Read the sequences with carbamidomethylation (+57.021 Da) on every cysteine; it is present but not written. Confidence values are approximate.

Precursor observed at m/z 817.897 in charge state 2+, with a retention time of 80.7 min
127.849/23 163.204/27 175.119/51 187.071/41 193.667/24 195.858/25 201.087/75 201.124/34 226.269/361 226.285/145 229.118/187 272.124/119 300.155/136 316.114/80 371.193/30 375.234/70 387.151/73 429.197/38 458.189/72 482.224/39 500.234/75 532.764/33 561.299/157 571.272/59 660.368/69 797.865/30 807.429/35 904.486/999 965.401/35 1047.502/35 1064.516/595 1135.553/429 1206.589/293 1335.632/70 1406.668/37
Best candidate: LDAEAACPFVGESLR
Chance of being right: 99%
PTMs: only the fixed ones | Elemental formula: C70H111N19O24S | Cleavages seen: 11 of 14 | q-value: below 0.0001 | Protein: Uroporphyrinogen decarboxylase (CHLRE_11g467700v5, A8JC21) | Order taken from the database: L1-D2, G11-E12, S13-L14
Peaks accounted for: 175.119 is y1, 187.071 is internal DA, 201.087 is internal AE, 201.124 is a2, 229.118 is b2, 272.124 is internal AEA, 300.155 is b3, 316.114 is internal DAE, 375.234 is y3, 387.151 is internal DAEA, 429.197 is b4, 482.224 is b5-H2O, 500.234 is b5, 532.764 is y9++, 561.299 is y5, 571.272 is b6, 660.368 is y6, 807.429 is y7, 904.486 is y8, 1064.516 is y9, 1135.553 is y10, 1206.589 is y11, 1335.632 is y12, 1406.668 is y13

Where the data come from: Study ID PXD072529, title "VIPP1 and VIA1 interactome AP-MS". The study covers Synechocystis sp. PCC 6803 and Chlamydomonas reinhardtii. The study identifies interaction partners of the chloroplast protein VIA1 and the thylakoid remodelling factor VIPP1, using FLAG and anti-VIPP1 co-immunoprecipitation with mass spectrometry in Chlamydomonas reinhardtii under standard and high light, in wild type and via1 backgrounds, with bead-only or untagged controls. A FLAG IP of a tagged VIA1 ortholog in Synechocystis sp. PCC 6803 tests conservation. The protein sample was treated with trypsin for digestion. The method of fragmentation was HCD.